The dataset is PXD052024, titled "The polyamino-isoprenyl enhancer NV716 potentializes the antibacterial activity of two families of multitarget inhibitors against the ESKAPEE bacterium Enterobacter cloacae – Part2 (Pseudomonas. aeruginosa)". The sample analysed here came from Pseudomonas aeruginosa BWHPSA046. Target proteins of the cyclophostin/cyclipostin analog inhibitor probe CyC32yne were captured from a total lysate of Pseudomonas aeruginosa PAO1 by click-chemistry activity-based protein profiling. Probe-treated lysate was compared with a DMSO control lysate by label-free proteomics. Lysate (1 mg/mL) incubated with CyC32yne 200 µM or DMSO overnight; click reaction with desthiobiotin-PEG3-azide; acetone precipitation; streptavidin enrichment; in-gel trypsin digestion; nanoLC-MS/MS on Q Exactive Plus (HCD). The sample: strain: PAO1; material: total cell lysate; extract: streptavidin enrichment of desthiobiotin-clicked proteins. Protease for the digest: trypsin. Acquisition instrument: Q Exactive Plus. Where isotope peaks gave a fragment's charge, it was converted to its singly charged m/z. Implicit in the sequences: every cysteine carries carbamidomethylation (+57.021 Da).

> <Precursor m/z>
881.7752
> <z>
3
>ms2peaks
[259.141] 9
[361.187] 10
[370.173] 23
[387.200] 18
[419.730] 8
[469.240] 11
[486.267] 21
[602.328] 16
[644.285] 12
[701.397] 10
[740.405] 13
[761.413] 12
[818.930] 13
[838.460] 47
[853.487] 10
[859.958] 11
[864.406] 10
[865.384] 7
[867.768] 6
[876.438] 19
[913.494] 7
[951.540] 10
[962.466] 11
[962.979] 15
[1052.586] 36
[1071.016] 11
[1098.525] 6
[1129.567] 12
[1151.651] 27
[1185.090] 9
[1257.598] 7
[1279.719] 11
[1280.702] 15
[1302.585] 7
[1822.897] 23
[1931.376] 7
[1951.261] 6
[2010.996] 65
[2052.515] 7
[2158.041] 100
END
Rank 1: K[+43.0058]SQVFSTADDNQGAVTIHVLQGER
Probability: 60%
Not ruled out: [+43.0058]-KSQVFSTADDNQGAVTIHVLQGER - 25%
Too few site-determining ions to place the modification firmly.
Protein match: Chaperone protein DnaK (dnaK, Q9HV43)
Location: 422-445
Organism: Pseudomonas aeruginosa
Neutral mass: 2642.304 Da
Interpreted peaks (best match): 259.141 (b2); 361.187 (y3); 370.173 (b3-NH3); 387.200 (b3); 419.730 (y7^2); 469.240 (b4-NH3); 486.267 (b4); 602.328 (y5); 701.397 (y6); 761.413 (y14^2); 818.930 (y15^2); 838.460 (y7); 876.438 (y16^2); 951.540 (y8); 962.466 (y18^2); 962.979 (b18-H2O^2); 1052.586 (y9); 1071.016 (y20-NH3^2); 1151.651 (y10); 1279.719 (y12); 1822.897 (y17); 2010.996 (y19); 2158.041 (y20)